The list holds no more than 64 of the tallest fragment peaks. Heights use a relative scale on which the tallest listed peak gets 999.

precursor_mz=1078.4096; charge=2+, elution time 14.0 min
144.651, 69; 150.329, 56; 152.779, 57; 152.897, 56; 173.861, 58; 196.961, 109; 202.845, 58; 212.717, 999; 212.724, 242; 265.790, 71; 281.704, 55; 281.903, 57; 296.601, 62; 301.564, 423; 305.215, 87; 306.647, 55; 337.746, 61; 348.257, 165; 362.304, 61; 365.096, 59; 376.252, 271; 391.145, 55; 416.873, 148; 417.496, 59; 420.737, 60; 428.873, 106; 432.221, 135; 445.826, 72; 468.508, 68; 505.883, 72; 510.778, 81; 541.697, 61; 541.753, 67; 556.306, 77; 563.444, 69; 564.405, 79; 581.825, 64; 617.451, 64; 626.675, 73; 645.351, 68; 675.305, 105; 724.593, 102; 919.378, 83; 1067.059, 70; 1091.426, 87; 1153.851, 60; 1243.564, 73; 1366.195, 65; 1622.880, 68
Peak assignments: [(305.22, "tag ion"), (348.26, "a1+"), (376.25, "b1+"), (432.22, "y3+"), (675.31, "y5+"), (919.38, "y7+"), (1091.43, "y9+")]
Hits:
1. (tmtpro)-APES(ph)DT(ph)GDEDQDQER	strong, 90%
Theoretical neutral mass: 2154.7952 Da
Error: +4.4 ppm
Explained intensity: 18%
Cleavages seen: 5 of 14
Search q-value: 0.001
From protein: Erythrocyte membrane protein band 4.1 like 1 (Epb41l1, E9PV14)
Protein positions: 1252-1266
Species: Mus musculus
Measured neutral mass: 2154.805 Da
Residues whose order the peaks leave open: P2-T6, G7-D8, E9-D10, Q11-D12, Q13-R15

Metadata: Sampled organism(s): Mus musculus. Experimental condition: material: brain. The protease used was trypsin. Tandem mass spectra were obtained on Q Exactive HF by means of HCD fragmentation.